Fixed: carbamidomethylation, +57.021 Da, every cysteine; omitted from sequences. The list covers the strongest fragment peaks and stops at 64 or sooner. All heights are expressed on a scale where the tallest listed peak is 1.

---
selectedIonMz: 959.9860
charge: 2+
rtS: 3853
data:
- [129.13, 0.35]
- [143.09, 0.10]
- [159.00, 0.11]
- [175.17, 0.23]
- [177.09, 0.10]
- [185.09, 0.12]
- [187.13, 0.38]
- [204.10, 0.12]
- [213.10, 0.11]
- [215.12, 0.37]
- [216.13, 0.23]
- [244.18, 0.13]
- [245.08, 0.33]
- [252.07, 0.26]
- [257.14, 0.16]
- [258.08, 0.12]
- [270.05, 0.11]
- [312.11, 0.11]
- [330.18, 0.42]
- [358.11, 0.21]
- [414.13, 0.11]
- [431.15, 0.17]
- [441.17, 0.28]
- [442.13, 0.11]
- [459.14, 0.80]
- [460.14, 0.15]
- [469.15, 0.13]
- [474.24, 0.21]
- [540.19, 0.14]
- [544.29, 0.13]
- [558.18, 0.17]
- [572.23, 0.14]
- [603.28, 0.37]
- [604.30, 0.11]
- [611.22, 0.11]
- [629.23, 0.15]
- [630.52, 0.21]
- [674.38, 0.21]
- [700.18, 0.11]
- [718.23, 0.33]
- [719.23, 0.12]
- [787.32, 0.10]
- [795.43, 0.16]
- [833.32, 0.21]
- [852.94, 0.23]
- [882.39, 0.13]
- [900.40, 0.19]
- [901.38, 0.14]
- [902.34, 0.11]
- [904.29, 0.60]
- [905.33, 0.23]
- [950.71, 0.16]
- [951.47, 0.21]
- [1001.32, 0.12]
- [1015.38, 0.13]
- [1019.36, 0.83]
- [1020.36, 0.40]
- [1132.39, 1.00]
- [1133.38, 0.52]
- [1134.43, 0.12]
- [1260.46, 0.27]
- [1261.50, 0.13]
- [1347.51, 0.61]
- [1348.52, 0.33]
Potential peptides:
1. TLDEISKLDADDESLVR | 99%
Modified residues: none; Calculated mass: 1917.9531 Da; Share of listed intensity explained: 74%; Bond coverage: 13 of 16; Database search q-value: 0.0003; Species: Exaiptasia diaphana
Assigned peaks: y1+ at 175.17, a2+ at 187.13, b2+ at 215.12, y2-NH3+ at 257.14, b3-H2O+ at 312.11, b3+ at 330.18, a4+ at 431.15, b4-H2O+ at 441.17, b4-H2O+ isotope at 442.13, b4+ at 459.14, b4+ isotope at 460.14, y4+ at 474.24, a5+ at 544.29, b5+ at 572.23, y5+ at 603.28, y5+ isotope at 604.30, y12++ at 674.38, y6+ at 718.23, y6+ isotope at 719.23, b7+ at 787.32, y14++ at 795.43, y7+ at 833.32, y15++ at 852.94, b8-H2O+ at 882.39, b8+ at 900.40, b8+ isotope at 901.38, y8+ at 904.29, y8+ isotope at 905.33, parent-H2O++ at 950.71, y9-H2O+ at 1001.32, b9+ at 1015.38, y9+ at 1019.36, y9+ isotope at 1020.36, y10+ at 1132.39, y10+ isotope at 1133.38, y11+ at 1260.46, y11+ isotope at 1261.50, y12+ at 1347.51, y12+ isotope at 1348.52

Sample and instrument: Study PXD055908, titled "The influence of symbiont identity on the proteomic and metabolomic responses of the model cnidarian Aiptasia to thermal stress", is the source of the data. Species sampled: Exaiptasia diaphana. Experimental condition: material: host tissue fraction (symbionts removed). Digestion enzyme: trypsin. Fragmentation was carried out by HCD, with Orbitrap Fusion Lumos as the instrument. Fragment masses are of low resolution, good to about 0.5 m/z.